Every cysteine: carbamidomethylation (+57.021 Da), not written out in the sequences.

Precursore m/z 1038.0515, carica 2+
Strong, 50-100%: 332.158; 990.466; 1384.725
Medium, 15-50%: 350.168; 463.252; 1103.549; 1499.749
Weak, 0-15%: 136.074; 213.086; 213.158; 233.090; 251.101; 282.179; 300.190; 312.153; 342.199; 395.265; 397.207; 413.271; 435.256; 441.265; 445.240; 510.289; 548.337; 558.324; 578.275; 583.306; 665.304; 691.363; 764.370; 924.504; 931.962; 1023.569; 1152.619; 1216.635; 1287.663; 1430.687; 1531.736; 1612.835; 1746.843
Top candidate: YSVLLDPAILPEVSSAESGK 0.99
Precursor mass error: +2.4 ppm
Intensity explained: 85%
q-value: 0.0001
Source protein: Protein SCAI (AXG93_3242s1120, A0A176WGX8)
Position in protein: 200-219
Neutral mass: 2074.088 Da
Identified fragments:
1384.725	y14
990.466	y10
332.158	b3-H2O
1499.749	y15
1103.549	y11
350.168	b3
463.252	b4
395.265	PAIL internal
300.190	SVL internal
691.363	b6
1612.835	y16
136.074	immonium Y
282.179	PAI internal
435.256	a4
665.304	y7
578.275	y6
342.199	LLD internal
445.240	b4-H2O
1216.635	y12
251.101	b2
213.158	VL internal
213.086	DP internal
558.324	b5-H2O
397.207	LDPA internal
441.265	VLLD internal
233.090	b2-H2O
764.370	y8
413.271	SVLL internal
1287.663	y13

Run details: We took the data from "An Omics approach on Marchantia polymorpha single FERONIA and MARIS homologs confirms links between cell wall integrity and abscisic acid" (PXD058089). Taxon: Marchantia polymorpha. Experimental condition: run type: fraction series; material: thallus with rhizoids; pooled conditions: Tak-1, Tak-2, Mpfer-1, Mpmri-1; extract: strong cation exchange fractionation; fraction: SCX fraction 6. Cleaved with trypsin. MS instrument: Q Exactive Plus | fragmentation: HCD.